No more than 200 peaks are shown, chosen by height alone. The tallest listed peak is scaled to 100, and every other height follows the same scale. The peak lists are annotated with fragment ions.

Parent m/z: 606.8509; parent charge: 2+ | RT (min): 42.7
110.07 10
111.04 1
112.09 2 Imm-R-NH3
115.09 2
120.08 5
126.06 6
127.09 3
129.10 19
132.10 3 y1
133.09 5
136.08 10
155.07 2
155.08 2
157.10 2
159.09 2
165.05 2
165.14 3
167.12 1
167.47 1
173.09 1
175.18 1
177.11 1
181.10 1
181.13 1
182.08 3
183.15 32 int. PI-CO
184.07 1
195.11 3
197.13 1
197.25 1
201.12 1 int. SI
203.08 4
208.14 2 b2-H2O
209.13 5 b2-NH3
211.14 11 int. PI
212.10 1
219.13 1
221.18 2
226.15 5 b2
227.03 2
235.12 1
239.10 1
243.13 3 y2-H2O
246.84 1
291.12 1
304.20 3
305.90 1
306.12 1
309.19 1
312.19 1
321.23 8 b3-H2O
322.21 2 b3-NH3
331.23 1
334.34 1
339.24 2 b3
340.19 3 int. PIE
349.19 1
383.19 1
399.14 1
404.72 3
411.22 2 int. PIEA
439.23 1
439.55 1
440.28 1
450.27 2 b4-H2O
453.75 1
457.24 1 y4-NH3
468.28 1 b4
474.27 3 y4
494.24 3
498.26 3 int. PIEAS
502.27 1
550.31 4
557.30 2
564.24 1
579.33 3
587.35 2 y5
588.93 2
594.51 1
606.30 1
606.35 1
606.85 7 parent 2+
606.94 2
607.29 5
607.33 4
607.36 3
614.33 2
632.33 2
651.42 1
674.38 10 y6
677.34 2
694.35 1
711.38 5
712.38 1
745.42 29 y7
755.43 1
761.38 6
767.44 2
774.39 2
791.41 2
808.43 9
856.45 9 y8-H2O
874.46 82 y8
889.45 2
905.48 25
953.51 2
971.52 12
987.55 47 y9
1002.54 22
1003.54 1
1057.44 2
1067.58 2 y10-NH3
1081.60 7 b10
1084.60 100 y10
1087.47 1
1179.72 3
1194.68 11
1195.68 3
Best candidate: KPIEASIRGEL
P(correct): 99%
Mods: none
Precursor mass error: -0.1 ppm
Bond coverage: 8 of 10
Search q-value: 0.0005
Stretches of unproven order: R8-E10

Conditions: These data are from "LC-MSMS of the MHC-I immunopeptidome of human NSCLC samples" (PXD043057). Species: Homo sapiens. Experimental condition: material: lung tumor tissue; clinical group: non-small cell lung carcinoma; extract: MHC class I immunoprecipitation (W6/32), eluted peptides. The peptides under study were measured in the absence of a protease digestion step. These spectra were measured on orbitrap.